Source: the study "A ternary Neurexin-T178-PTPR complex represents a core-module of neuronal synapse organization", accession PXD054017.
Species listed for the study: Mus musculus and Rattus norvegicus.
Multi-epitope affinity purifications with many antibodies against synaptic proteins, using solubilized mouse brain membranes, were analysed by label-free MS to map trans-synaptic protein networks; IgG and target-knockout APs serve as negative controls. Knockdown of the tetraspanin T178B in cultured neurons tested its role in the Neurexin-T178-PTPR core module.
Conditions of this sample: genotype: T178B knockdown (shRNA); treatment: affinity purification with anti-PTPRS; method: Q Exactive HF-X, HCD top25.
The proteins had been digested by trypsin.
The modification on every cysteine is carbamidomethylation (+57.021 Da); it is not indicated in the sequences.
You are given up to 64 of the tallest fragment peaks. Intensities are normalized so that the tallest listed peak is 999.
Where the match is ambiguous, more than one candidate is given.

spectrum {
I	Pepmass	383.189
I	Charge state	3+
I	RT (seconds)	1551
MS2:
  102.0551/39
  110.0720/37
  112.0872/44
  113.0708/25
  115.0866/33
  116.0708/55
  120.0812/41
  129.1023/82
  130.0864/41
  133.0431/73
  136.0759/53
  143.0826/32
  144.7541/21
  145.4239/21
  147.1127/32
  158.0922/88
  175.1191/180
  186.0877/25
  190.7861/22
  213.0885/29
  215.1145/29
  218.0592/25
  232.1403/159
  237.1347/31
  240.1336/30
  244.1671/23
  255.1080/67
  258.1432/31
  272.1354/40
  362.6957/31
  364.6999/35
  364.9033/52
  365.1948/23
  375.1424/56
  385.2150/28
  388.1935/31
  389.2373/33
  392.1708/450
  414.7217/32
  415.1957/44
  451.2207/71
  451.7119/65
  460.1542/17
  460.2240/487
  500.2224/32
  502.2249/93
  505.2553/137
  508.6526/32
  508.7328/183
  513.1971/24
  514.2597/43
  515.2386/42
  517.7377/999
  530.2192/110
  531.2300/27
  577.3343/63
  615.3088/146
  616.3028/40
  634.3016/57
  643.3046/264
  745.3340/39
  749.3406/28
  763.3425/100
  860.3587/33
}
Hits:
* IDREELCGR: 0.99
Chemical formula: C45H78N16O17S | Explained intensity: 74% | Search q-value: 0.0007 | Order not shown by the fragments: none
Peak identities:
175.12 y1
232.14 y2
392.17 y3
505.26 y4
634.30 y5
763.34 y6
460.22 y7(2+)
517.74 y8(2+)
385.22 b3
514.26 b4
643.30 b5
158.09 y1-17
215.11 y2-17
375.14 y3-17
745.33 y6-18
451.22 y7-18(2+)
451.71 y7-17(2+)
508.73 y8-18(2+)
615.31 a5
218.06 int CG
272.14 int DR
415.20 int REE
530.22 int DREE
102.06 imm E
112.09 imm R-17
133.04 imm C(cam)